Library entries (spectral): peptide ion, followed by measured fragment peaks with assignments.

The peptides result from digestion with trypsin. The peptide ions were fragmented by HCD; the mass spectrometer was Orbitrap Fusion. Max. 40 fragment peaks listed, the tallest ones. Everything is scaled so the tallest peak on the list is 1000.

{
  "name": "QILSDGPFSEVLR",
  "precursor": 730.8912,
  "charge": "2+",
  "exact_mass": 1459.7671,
  "ms2": [[129.066, 99], [129.102, 63], [136.076, 75], [169.133, 72], [173.128, 72, "LS-CO internal"], [173.430, 194], [175.119, 148, "y1"], [196.144, 252], [197.128, 254], [201.123, 94, "LS internal"], [214.155, 701, "a2"], [215.139, 59], [224.139, 200, "b2-H2O"], [225.123, 81, "b2-NH3"], [228.134, 62], [242.150, 317, "b2"], [243.135, 45], [288.203, 85, "y2"], [337.224, 117, "b3-H2O"], [338.208, 65, "b3-NH3"], [355.234, 82, "b3"], [387.271, 99, "y3"], [406.244, 49], [424.237, 81, "y7++"], [516.317, 48, "y4"], [539.283, 119, "b5-H2O"], [603.347, 168, "y5"], [659.372, 63], [660.377, 75], [721.885, 162, "prec-H2O++"], [750.415, 95, "y6"], [847.468, 311, "y7"], [904.488, 1000, "y8"], [1002.499, 54, "y9-NH3"], [1019.516, 515, "y9"], [1041.514, 46], [1088.533, 76, "y10-H2O"], [1106.549, 772, "y10"], [1201.615, 49, "y11-H2O"], [1219.631, 646, "y11"]]
}
Confidence: high